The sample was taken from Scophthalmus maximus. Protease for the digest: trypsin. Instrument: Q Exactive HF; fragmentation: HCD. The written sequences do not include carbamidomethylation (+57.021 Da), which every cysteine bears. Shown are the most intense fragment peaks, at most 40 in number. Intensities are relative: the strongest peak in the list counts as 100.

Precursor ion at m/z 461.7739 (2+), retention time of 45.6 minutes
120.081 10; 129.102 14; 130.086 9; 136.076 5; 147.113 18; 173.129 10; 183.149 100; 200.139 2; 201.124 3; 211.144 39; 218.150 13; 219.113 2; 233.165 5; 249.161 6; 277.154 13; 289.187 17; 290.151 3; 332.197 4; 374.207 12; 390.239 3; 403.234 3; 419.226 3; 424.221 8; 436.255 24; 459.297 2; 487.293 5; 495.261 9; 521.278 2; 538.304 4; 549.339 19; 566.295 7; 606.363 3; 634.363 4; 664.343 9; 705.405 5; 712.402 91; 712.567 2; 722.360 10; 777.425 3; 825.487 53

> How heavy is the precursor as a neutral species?
Neutral mass: 921.533 Da; formula: (m/z − 1.00728) × 2.

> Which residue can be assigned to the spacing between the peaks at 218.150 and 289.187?
Difference 71.037, in line with alanine (A) (residue mass 71.037).

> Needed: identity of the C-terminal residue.
K (lysine).

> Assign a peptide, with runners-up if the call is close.
PLYLFAAK
Posterior probability: 99%
Next best: none found

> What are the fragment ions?
147.113 [y1], 218.150 [y2], 289.187 [y3], 436.255 [y4], 549.339 [y5], 712.402 [y6], 825.487 [y7], 211.144 [b2], 374.207 [b3], 487.293 [b4], 634.363 [b5], 129.102 [y1-18], 130.086 [y1-17], 200.139 [y2-18], 201.124 [y2-17], 419.226 [y4-17], 183.149 [a2], 459.297 [a4], 606.363 [a5], 219.113 [internal-FA], 249.161 [internal-LY-28], 277.154 [internal-LY], 290.151 [internal-FAA], 332.197 [internal-LFA], 390.239 [internal-LYL], 403.234 [internal-LFAA], 424.221 [internal-YLF], 495.261 [internal-YLFA], 120.081 [F immonium], 136.076 [Y immonium]